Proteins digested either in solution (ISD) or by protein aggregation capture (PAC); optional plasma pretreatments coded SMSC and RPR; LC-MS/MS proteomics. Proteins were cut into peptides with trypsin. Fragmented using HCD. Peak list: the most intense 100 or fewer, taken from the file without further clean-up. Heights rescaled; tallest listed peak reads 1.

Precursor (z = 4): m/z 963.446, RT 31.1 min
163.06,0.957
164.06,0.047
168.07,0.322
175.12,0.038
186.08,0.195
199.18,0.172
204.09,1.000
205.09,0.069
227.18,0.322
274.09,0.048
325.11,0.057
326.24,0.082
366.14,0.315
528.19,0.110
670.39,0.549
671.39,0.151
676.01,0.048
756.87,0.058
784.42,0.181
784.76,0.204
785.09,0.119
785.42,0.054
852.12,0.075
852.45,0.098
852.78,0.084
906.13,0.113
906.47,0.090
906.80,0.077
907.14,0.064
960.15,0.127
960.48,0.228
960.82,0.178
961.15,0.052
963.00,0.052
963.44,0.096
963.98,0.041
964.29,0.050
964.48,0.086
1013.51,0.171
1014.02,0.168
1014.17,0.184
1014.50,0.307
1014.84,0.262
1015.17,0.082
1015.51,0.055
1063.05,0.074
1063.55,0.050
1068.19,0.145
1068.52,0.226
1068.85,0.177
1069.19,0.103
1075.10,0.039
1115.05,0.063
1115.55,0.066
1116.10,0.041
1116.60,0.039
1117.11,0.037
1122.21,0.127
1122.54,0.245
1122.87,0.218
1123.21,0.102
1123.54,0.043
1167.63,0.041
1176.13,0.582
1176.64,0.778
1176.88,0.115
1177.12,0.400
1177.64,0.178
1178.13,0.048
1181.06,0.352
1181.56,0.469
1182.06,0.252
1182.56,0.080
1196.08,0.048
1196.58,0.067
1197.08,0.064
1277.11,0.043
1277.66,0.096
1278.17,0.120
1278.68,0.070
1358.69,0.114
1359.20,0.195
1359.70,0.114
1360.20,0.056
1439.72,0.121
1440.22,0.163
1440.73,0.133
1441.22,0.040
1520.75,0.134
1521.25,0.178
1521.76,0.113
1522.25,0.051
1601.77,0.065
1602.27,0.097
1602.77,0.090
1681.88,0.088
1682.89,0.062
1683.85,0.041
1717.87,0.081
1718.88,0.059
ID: IIVPLNNRENISDPTSPLR, glycosylated (about 1703 Da of glycan, composition uncertain)
Match confidence: 0.90
Measured neutral mass: 3849.755 Da
Interpreted peaks: 204.09 (HexNAc), 1176.64 (Y1(2+) isotope), 1176.13 (Y1(2+)), 670.39 (y6), 227.18 (b2), 168.07 (HexNAc-2H2O), 366.14 (HexHexNAc), 1014.50 (Y5(3+) isotope), 1014.84 (Y5(3+) 2nd isotope), 960.48 (Y4(3+) isotope), 784.76 (Y1(3+) isotope), 1359.20 (Y3(2+) isotope), 186.08 (HexNAc-H2O), 1014.17 (Y5(3+)), 784.42 (Y1(3+)), 960.82 (Y4(3+) 2nd isotope), 1521.25 (Y5(2+) isotope), 199.18 (a2), 1440.22 (Y4(2+) isotope), 671.39 (y6 isotope), 1520.75 (Y5(2+)), 1440.73 (Y4(2+) 2nd isotope), 960.15 (Y4(3+)), 1439.72 (Y4(2+)), 1278.17 (Y2(2+) isotope), 785.09 (Y1(3+) 2nd isotope), 1359.70 (Y3(2+) 2nd isotope), 1358.69 (Y3(2+)), 906.13 (Y3(3+)), 1521.76 (Y5(2+) 2nd isotope), 528.19 (Hex2HexNAc), 852.45 (Y2(3+) isotope), 1277.66 (Y2(2+)), 906.47 (Y3(3+) isotope), 852.78 (Y2(3+) 2nd isotope), 1015.17 (Y5(3+) 3rd isotope), 326.24 (b3), 906.80 (Y3(3+) 2nd isotope), 852.12 (Y2(3+)), 1278.68 (Y2(2+) 2nd isotope), 205.09 (HexNAc isotope), 907.14 (Y3(3+) 3rd isotope), 1360.20 (Y3(2+) 3rd isotope), 785.42 (Y1(3+) 3rd isotope), 961.15 (Y4(3+) 3rd isotope), 1522.25 (Y5(2+) 3rd isotope), 175.12 (y1)